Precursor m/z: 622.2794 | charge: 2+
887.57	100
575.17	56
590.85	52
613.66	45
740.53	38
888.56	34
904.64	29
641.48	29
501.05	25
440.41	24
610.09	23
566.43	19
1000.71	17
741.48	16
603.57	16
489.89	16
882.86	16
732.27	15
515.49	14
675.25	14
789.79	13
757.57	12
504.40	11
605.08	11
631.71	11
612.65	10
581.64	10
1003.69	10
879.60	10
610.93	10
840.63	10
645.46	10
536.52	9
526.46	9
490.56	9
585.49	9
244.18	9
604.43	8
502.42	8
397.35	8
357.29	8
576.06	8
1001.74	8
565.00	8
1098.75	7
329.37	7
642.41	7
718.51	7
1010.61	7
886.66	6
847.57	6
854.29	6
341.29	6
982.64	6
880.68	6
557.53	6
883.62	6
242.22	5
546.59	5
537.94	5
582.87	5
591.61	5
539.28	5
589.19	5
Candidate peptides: {"N[Deamidated]GAIM[Oxidation]VDEYSK": "98%"}
Elemental formula: C52H82N12O21S
Precursor error: +0.3 ppm
Intensity explained: 46%
Cleavages seen: 9 of 10
Peak assignments: 244.18 -> b3; 329.37 -> a4; 357.29 -> b4; 397.35 -> y3; 501.05 -> y8^2; 504.40 -> b5; 526.46 -> y4; 536.52 -> y9^2; 565.00 -> y10^2; 585.49 -> b6-18; 603.57 -> b6; 613.66 -> precursor-18^2; 641.48 -> y5; 642.41 -> y5 isotope; 718.51 -> b7; 740.53 -> y6; 741.48 -> y6 isotope; 847.57 -> b8; 887.57 -> y7; 888.56 -> y7 isotope; 1000.71 -> y8; 1001.74 -> y8 isotope; 1010.61 -> b9

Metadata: Taxon: Selaginella moellendorffii. Recorded for this sample: run type: fraction series; material: green tissue; extract: native protein extract, size exclusion chromatography; fraction: SEC fraction 23. Proteins were cut into peptides with trypsin. Mass spectrometer used: Orbitrap Fusion Lumos. Fragments were measured at unit resolution, so match them within 0.5 m/z.